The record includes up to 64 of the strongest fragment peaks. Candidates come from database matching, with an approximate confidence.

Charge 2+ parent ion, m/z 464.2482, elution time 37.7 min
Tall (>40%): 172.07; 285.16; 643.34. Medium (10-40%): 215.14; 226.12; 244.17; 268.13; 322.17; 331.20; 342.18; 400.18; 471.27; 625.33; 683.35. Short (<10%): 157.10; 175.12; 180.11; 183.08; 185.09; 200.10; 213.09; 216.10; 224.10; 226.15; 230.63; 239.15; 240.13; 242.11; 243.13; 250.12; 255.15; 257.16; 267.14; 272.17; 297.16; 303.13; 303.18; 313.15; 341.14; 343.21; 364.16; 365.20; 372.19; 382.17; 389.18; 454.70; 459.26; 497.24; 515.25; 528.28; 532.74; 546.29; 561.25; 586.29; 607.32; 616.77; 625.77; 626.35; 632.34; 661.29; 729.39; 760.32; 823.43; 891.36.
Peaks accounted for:
y7+: 643.34
b2+: 172.07
b3+: 285.16
y2+: 244.17
int. PSGAS: 400.18
b3-NH3+: 268.13
y7++: 322.17
y3+: 331.20
y7-H2O+: 625.33
y6+: 546.29
y5+: 459.26
b3-H2O+: 267.14
y2-H2O+: 226.15
int. PS: 185.09
int. PSGA: 313.15
a3+: 257.16
int. PSG: 242.11
int. PS-CO: 157.10
int. PSGASP: 497.24
int. SGA: 216.10
int. PSG-H2O: 224.10
y6-H2O+: 528.28
int. SGAS: 303.13
Ranked matches: {"NGIPSGASPK": "secure"}
PTMs: none
Chemical formula: C39H66N12O14
Precursor error: -0.3 ppm
Share of listed intensity explained: 64%
Bond coverage: 6 of 9
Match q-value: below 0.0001
Source protein: Metallo-beta-lactamase family protein (SPO3036, Q5LP16)
Position in protein: 529-538
Taxon: Ruegeria pomeroyi

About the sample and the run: The study covers Alteromonas macleodii and Ruegeria pomeroyi DSS-3. The sample: strain: DSS-3; material: cells; medium: acetate. Digestion: trypsin. Spectrometer: Orbitrap Fusion.